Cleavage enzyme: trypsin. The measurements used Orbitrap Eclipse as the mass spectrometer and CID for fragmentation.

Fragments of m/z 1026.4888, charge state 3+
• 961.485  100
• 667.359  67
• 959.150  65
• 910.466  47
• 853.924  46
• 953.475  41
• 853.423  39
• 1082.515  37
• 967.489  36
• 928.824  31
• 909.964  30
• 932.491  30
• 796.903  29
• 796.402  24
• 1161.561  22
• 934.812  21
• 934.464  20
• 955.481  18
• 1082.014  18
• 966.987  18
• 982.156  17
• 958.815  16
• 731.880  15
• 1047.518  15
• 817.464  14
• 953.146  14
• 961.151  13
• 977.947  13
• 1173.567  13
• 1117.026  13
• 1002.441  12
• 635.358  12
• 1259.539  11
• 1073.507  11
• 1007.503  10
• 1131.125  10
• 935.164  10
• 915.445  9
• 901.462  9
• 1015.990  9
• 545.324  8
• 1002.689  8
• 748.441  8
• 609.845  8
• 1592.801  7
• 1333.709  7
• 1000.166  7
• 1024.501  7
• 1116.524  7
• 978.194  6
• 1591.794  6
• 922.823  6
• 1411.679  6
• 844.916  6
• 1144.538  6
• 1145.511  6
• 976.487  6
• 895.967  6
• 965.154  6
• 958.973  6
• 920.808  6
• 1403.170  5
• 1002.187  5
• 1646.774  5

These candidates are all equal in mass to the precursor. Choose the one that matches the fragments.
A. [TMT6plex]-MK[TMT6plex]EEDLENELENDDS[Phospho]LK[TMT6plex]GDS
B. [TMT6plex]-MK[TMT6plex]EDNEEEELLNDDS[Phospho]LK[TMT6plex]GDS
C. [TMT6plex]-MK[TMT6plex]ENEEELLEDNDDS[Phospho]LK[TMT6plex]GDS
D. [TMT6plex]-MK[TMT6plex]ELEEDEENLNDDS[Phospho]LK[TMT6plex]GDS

Candidate D: [TMT6plex]-MK[TMT6plex]ELEEDEENLNDDS[Phospho]LK[TMT6plex]GDS. b and y ions matched: 11 for A, 10 for B, 9 for C and 16 for D.

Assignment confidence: highly likely, 95%
Annotated peaks: 667.359 b7++, 910.466 b11++ isotope, 853.924 b10++ isotope, 853.423 b10++, 1082.515 b14++ isotope, 967.489 b12++ isotope, 909.964 b11++, 932.491 y7-H3PO4+, 796.903 b9++ isotope, 796.402 b9++, 1161.561 y9-H3PO4+, 1082.014 b14++, 966.987 b12++, 731.880 b8++, 1047.518 y8-H3PO4+, 817.464 y6-H3PO4+, 1117.026 b15-H3PO4++ isotope, 635.358 y4+, 1259.539 y9+, 1073.507 b14-NH3++, 915.445 y6+, 1015.990 b13-NH3++, 545.324 b5++, 748.441 y5+, 609.845 b6++, 1592.801 b9+ isotope, 1333.709 b7+, 1024.501 b13++, 1116.524 b15-H3PO4++, 1591.794 b9+, 844.916 b10-NH3++, 1646.774 y13-H3PO4+